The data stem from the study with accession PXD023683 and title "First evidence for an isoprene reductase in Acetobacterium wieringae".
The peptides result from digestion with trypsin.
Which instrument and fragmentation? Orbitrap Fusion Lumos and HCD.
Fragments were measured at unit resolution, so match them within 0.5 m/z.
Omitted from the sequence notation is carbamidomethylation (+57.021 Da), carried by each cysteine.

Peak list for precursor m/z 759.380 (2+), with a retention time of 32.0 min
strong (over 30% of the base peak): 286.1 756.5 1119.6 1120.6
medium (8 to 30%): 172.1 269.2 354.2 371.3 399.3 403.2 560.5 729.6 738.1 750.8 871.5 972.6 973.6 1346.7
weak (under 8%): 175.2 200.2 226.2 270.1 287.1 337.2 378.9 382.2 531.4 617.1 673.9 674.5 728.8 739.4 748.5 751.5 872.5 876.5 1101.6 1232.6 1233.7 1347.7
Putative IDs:
1. [+43.0058]-QNIFTDPQKPMR, probability 90%
Modifications: carbamylation on the N-terminus
Explained intensity: 83%
Cleavages seen: 9 of 11
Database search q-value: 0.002
Peak labels:
y1 +R 175.2
y3 +PM 403.2
y4 +K 531.4
y6 +PQ 756.5
y6^2 378.9
y7 +D 871.5
y8 +T 972.6
y9 +F 1119.6
y9^2 560.5
y10 +I 1232.6
y10^2 617.1
y11 +N 1346.7
y11^2 673.9
b1 +[+43.0058]-Q 172.1
b2 +N 286.1
b3 +I 399.3
y6-NH3 739.4
y9-H2O 1101.6
b2-NH3 269.2
b3-NH3 382.2
a3 371.3
y7 isotope 872.5
y8 isotope 973.6
y9 isotope 1120.6
y10 isotope 1233.7
y11 isotope 1347.7